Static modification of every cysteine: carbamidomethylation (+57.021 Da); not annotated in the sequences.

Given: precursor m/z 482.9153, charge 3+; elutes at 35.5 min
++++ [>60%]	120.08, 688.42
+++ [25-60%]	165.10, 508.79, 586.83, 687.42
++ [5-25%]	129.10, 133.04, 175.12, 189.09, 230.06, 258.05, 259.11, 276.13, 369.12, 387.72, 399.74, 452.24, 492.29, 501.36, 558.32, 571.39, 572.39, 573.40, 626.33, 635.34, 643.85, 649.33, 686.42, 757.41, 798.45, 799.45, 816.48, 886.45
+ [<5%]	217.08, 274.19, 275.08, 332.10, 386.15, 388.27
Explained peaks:
* 586.83 = y10(2+)
* 508.79 = y8(2+)
* 643.85 = y11(2+)
* 387.72 = y6(2+)
* 133.04 = a1
* 635.34 = y11-NH3(2+)
* 175.12 = y1
* 452.24 = y7(2+)
* 558.32 = y9(2+)
* 757.41 = y6-NH3
* 886.45 = y7-NH3
* 258.05 = b2-NH3
* 275.08 = b2
* 332.10 = b3
Matches:
1. CNGVLEGIRICR: almost certain
PTMs: only the fixed ones
Calculated mass: 1445.7231 Da
Explained intensity: 38%
Bonds covered: 7 of 11
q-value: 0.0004
Observed mass: 1445.724 Da
Residues the ladder does not order: G7-C11

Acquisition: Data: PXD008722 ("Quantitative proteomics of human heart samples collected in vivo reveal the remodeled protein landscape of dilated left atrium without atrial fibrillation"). The sample comes from Homo sapiens. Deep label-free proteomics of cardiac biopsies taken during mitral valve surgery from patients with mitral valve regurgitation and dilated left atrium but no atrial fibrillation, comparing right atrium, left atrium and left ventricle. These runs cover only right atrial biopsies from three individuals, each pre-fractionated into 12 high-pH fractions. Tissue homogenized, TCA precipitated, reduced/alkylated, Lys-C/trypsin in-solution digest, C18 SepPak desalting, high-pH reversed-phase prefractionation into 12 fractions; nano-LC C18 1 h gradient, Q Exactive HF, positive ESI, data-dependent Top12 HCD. The sample: material: right atrium biopsy; clinical group: mitral valve regurgitation; fraction: 2. Enzyme: trypsin. Spectra were acquired by HCD fragmentation.